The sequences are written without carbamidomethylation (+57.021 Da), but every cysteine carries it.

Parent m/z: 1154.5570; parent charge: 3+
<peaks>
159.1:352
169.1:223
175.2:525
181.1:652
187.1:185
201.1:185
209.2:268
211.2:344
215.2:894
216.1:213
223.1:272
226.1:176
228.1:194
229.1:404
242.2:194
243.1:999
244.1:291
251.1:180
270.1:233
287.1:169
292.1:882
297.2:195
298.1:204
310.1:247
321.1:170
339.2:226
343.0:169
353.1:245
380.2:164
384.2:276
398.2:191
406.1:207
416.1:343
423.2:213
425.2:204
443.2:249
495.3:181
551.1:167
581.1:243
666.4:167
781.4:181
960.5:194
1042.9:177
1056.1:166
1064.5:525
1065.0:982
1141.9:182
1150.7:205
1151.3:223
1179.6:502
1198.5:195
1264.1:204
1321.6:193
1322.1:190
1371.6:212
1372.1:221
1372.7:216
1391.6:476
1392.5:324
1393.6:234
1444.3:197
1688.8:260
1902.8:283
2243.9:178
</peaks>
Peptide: LEYQWTNNIGDAHTIGTRPDN[-17.0265]GMLSLGVSYR
Reliability: 0.65
Could also be: something unlisted (confidence 0.35)
Annotated peaks: 159.1 (immonium W); 175.2 (y1); 215.2 (a2); 243.1 (b2); 321.1 (y2-NH3); 406.1 (b3); 425.2 (y3); 581.1 (y5); 781.4 (y7); 960.5 (y18 2+); 1065.0 (y20 2+); 1150.7 (y22 2+); 1179.6 (y11); 1264.1 (y24 2+); 1321.6 (y25 2+); 1372.1 (y26 2+); 1391.6 (y13); 1392.5 (y13 isotope); 1688.8 (y16-NH3)

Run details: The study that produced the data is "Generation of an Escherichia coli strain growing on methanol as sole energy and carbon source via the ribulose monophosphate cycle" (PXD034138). The sample derives from Escherichia coli. Digestion was done with trypsin. Spectrometer: Orbitrap Fusion Lumos. Low-resolution MS/MS; allow 0.5 m/z on fragment masses.